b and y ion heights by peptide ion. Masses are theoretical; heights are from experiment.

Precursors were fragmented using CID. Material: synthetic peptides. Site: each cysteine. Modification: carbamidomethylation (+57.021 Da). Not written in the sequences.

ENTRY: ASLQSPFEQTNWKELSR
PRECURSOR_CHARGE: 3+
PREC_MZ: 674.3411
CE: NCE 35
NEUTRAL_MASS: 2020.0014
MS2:
272.160;0.010 "b3"
400.219;0.050 "b4"
487.251;0.040 "b5"
581.304;0.030 "y9²⁺"
584.304;0.040 "b6"
645.826;0.040 "y10²⁺"
719.360;0.020 "y11²⁺"
759.373;0.010 "b13²⁺"
767.886;0.670 "y12²⁺"
811.402;1.000 "y13²⁺"
875.431;0.390 "y14²⁺"
880.436;0.020 "b15²⁺"
932.495;0.120 "y7"

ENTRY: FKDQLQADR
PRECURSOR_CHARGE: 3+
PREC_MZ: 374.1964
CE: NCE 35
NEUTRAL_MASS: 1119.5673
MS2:
175.119;0.080 "y1"
181.095;0.020 "y3²⁺"
245.124;0.130 "y4²⁺"
260.132;0.020 "b4²⁺"
276.171;0.080 "b2"
290.146;0.110 "y2"
301.666;0.110 "y5²⁺"
316.674;0.510 "b5²⁺"
361.183;1.000 "y3"
380.703;0.170 "b6²⁺"
391.198;0.020 "b3"
416.222;0.040 "b7²⁺"
423.209;0.150 "y7²⁺"
473.735;0.070 "b8²⁺"
487.257;0.380 "y8²⁺"
489.242;0.780 "y4"
519.256;0.200 "b4"
602.326;0.040 "y5"
632.340;0.140 "b5"

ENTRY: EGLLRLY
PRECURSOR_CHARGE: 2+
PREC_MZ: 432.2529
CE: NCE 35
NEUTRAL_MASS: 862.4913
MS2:
182.081;0.790 "y1"
187.071;0.020 "b2"
282.679;0.010 "y4²⁺"
295.165;0.210 "y2"
300.155;0.270 "b3"
339.221;0.080 "y5²⁺"
341.716;0.180 "b6²⁺"
367.732;0.220 "y6²⁺"
413.239;0.270 "b4"
451.266;1.000 "y3"
564.350;0.370 "y4"
569.341;0.020 "b5"
677.434;0.020 "y5"
682.425;0.460 "b6"

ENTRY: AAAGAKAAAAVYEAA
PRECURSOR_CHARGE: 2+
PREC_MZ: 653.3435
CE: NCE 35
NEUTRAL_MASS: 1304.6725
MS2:
290.135;0.020 "y3"
342.177;0.020 "b5"
427.248;0.050 "b11²⁺"
453.198;0.270 "y4"
470.272;0.030 "b6"
508.780;0.160 "b12²⁺"
518.277;0.010 "y11²⁺"
541.309;0.040 "b7"
546.788;0.020 "y12²⁺"
552.266;0.090 "y5"
573.301;1.000 "b13²⁺"
582.306;0.040 "y13²⁺"
608.820;0.980 "b14²⁺"
612.346;0.120 "b8"
617.825;0.030 "y14²⁺"
623.304;0.110 "y6"
683.383;0.130 "b9"
694.341;0.060 "y7"
754.421;0.160 "b10"
765.378;0.010 "y8"
836.415;0.020 "y9"
853.489;0.670 "b11"
964.510;0.020 "y10"
1016.552;0.110 "b12"
1145.595;0.040 "b13"

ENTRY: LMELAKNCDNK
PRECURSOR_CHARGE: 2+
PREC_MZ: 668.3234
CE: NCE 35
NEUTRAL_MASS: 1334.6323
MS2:
245.132;0.120 "b2"
261.156;0.350 "y2"
374.174;0.210 "b3"
376.183;0.020 "y3"
425.198;0.010 "y7²⁺"
481.740;0.060 "y8²⁺"
487.258;0.080 "b4"
536.213;0.070 "y4"
538.249;0.010 "b9²⁺"
546.261;0.390 "y9²⁺"
558.296;0.110 "b5"
595.271;0.020 "b10²⁺"
611.781;0.220 "y10²⁺"
650.256;0.550 "y5"
686.391;0.040 "b6"
778.351;0.380 "y6"
800.433;0.060 "b7"
849.388;0.480 "y7"
960.464;0.040 "b8"
962.472;0.330 "y8"
1075.491;1.000 "b9"
1091.515;0.280 "y9"
1189.534;0.090 "b10"